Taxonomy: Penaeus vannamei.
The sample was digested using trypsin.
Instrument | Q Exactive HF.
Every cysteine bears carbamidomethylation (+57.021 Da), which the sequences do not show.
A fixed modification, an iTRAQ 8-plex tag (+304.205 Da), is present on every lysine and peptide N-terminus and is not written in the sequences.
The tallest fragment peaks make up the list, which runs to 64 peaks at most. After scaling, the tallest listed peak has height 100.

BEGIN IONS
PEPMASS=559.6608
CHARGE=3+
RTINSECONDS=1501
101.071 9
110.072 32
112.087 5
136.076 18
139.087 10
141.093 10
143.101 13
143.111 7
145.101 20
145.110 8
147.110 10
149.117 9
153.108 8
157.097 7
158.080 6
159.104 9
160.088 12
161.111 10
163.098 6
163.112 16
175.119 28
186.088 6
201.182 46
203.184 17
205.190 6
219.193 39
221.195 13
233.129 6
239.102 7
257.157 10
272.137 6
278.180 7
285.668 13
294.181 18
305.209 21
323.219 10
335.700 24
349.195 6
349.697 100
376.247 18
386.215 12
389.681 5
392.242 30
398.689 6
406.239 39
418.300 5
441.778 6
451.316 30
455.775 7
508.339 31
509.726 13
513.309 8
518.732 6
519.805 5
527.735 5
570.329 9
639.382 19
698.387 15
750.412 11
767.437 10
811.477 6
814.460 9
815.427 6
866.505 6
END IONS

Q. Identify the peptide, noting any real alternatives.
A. {"AHGQIVQMGK": 0.99}

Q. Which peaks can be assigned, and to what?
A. 101.07: imm(Q) | 110.07: imm(H) | 257.16: b2^2 | 285.67: b3^2 | 305.21: whole tag | 349.70: b4^2 | 376.25: b1 | 406.24: b5^2 | 451.32: y1 | 455.78: b6^2 | 508.34: y2 | 513.31: b2 | 519.81: b7^2 | 570.33: b3 | 639.38: y3 | 698.39: b4 | 750.41: y4-NH3 | 767.44: y4 | 811.48: b5 | 866.51: y5

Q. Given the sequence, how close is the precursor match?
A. Calculated m/z 559.6624 implies an error of -2.8 ppm.

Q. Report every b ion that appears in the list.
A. b1, b2, b3, b4, b5, b6 and b7.